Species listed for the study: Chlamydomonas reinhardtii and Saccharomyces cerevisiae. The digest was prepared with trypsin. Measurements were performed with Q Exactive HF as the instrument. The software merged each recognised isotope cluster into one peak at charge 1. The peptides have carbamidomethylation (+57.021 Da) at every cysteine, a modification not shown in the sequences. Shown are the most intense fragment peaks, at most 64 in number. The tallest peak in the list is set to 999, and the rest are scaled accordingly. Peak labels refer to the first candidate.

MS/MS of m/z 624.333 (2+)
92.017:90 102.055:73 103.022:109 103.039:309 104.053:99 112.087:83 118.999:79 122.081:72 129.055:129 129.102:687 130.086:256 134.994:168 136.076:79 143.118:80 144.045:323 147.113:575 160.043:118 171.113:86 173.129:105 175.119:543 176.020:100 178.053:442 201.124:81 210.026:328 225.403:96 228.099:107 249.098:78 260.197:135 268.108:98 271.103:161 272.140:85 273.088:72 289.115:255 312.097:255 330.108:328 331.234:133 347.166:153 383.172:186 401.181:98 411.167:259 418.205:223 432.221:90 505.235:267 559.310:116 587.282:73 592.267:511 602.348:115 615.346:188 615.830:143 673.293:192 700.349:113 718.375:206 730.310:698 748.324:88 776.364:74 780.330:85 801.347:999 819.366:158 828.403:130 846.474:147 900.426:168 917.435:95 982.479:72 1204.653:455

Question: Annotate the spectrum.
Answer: 129.10 = y1-H2O; 130.09 = y1-NH3; 147.11 = y1; 260.20 = y2; 271.10 = b3-H2O; 289.12 = b3; 331.23 = y3; 559.31 = y11++; 718.38 = y7; 846.47 = y8; 917.44 = b9

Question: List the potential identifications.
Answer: (+43.01)-STGLKNASDALK
Conf.: 0.90

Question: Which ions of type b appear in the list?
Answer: b3 and b9.